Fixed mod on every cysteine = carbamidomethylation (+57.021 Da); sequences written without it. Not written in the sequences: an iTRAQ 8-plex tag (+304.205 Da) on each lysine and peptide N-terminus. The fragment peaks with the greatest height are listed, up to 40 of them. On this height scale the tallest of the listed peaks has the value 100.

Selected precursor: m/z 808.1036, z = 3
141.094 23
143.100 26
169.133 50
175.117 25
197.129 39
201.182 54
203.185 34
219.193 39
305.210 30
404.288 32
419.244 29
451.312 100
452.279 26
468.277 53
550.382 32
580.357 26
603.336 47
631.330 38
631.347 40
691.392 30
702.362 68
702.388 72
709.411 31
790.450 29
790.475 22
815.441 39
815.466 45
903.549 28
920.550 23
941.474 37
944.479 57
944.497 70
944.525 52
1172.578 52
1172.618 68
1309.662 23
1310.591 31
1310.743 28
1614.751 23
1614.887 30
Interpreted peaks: y1 +K at 451.312 | y2 +E at 580.357 | y3 +E at 709.411 | y5 +TM at 941.474 | b1 +Y at 468.277 | b2 +Y at 631.347 | b3 +A at 702.388 | b4 +I at 815.466 | b5 +E at 944.497 | b7 +ID at 1172.618 | y3-18 at 691.392 | a2 at 603.336
Top candidate: YYAIEIDPVLTMEEK
Reliability: 99%
Competing matches: none
Modified residues: only the fixed ones
Theoretical neutral mass: 2421.2963 Da
Explained intensity: 39%
Source protein: 5'-nucleotidase (NT5C3A, A0ABI7WGX9)
Location: 126-140
Measured neutral mass: 2421.289 Da
Stretches of unproven order: I6-D7, P8-L10, T11-M12

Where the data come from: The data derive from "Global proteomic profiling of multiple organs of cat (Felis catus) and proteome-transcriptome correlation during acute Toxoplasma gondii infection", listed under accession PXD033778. This one is from Felis catus. Sample conditions: time: 7 days post-infection. Proteins were digested with trypsin. Measurements were performed with TripleTOF 5600 as the instrument.